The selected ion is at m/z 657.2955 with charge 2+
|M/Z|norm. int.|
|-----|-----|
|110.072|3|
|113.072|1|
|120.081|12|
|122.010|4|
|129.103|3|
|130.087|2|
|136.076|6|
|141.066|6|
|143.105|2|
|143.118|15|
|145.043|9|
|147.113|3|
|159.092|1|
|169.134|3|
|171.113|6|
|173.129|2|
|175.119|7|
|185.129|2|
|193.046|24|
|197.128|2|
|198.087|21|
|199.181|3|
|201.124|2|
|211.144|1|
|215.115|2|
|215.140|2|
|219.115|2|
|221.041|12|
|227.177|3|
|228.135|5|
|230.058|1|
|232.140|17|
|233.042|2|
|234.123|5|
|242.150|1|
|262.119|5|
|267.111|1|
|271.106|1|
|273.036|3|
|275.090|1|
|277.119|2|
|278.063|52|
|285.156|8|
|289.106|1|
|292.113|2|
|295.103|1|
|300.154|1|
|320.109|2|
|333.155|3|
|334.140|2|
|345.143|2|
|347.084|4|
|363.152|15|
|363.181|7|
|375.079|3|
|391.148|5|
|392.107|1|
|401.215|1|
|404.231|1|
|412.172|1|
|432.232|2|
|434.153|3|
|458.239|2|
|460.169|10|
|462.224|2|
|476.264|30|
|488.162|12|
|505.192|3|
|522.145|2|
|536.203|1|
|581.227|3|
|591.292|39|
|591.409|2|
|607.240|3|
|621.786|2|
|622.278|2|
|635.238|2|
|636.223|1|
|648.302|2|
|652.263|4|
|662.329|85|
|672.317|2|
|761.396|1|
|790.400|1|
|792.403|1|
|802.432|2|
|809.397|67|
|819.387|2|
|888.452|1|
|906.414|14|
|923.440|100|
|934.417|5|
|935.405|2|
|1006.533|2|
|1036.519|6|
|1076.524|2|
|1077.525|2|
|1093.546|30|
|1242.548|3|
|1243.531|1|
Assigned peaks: 175.119 [y1 +R], 232.140 [y2 +G], 363.181 [y3 +M], 476.264 [y4 +L], 591.292 [y5 +D], 662.329 [y6 +A], 809.397 [y7 +F], 923.440 [y8 +N], 462.224 [y8++], 1036.519 [y9 +L], 1093.546 [y10 +G], 1242.548 [y11 +C[Methylthio]], 221.041 [b2 +AC[Methylthio]], 278.063 [b3 +G], 391.148 [b4 +L], 505.192 [b5 +N], 652.263 [b6 +F], 215.115 [y2-NH3], 906.414 [y8-NH3], 1076.524 [y10-NH3], 488.162 [b5-NH3], 635.238 [b6-NH3], 193.046 [a2], 363.152 [a4], 143.118 [internal GL-CO], 171.113 [internal GL], 228.135 [internal LN], 234.123 [internal NF-CO], 262.119 [internal NF], 285.156 [internal GLN], 300.154 [internal ADL], 320.109 [internal C[Methylthio]GL], 333.155 [internal NFA], 334.140 [internal FAD], 434.153 [internal C[Methylthio]GLN], 120.081 [Imm-F], 1077.525 [y10-NH3 iso1]
Shortlist:
- AC[Methylthio]GLNFADLMGR - 0.99
Molecular formula: C54H88N16O16S3
Mass error: +2.9 ppm
Share of listed intensity explained: 78%
Protein match: Synaptic vesicle membrane protein VAT-1 homolog (Vat1, Q3MIE4)
Residues: 96-107
Organism: Rattus norvegicus

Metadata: Derived from Rattus norvegicus. Conditions of this sample: strain: BXH6 recombinant inbred; material: liver; genotype: wild type. Digest: trypsin. Recorded with HCD fragmentation (instrument: Orbitrap Exploris 480).